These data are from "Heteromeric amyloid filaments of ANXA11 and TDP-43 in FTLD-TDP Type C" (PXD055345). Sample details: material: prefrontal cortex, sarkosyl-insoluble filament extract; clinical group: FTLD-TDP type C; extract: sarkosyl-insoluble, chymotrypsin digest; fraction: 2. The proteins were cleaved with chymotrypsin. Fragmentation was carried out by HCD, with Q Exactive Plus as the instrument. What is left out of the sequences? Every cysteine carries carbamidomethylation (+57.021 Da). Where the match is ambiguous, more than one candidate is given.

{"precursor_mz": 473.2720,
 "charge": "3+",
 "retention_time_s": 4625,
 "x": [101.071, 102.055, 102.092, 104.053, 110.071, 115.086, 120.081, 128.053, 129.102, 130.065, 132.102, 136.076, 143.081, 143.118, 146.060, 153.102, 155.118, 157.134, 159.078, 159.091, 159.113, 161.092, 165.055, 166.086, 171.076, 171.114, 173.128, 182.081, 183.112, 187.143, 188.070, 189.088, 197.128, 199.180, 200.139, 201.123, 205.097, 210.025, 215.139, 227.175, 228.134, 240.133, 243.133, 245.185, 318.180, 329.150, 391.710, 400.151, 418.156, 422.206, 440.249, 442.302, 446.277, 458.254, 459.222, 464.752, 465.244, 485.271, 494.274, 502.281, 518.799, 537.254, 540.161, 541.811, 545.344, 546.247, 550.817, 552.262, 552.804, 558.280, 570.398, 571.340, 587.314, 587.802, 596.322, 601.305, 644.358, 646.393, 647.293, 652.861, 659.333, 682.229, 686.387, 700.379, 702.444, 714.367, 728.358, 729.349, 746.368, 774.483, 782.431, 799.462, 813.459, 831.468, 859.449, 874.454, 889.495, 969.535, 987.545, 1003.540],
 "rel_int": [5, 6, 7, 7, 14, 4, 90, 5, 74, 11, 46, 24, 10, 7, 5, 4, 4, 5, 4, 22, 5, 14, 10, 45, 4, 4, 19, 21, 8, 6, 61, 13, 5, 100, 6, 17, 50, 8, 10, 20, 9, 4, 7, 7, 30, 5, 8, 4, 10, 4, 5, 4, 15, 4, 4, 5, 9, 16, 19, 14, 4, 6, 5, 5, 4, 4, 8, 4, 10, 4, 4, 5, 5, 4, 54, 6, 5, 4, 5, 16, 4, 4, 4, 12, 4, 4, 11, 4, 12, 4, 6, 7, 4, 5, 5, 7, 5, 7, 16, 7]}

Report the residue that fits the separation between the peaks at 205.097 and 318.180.
The residue mass of leucine or isoleucine (L/I) is 113.084, which matches the gap of 113.083.

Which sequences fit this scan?
LLSTNDKTVKLW
Assignment confidence: 0.99

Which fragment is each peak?
mz,ion
159.091,imm W
199.180,a2
205.097,y1
227.175,b2
318.180,y2
418.156,internal STND
442.302,internal TVKL
446.277,y3
459.222,internal TNDK
502.281,y8^2+
541.811,b10-H2O^2+
545.344,y4
550.817,b10^2+
552.804,y9^2+
587.314,y10-H2O^2+
587.802,y10-NH3^2+
596.322,y10^2+
644.358,y11-NH3^2+
646.393,y5
652.861,y11^2+
774.483,y6

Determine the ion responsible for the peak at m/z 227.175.
The m/z 227.175 peak is b2, meaning the first 2 residues (LL), charge 1+.

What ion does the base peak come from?
It is a2 at m/z 199.180: the first 2 residues (LL), charge 1+, minus CO.

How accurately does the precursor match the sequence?
Calc. m/z 473.2732, error -2.5 ppm.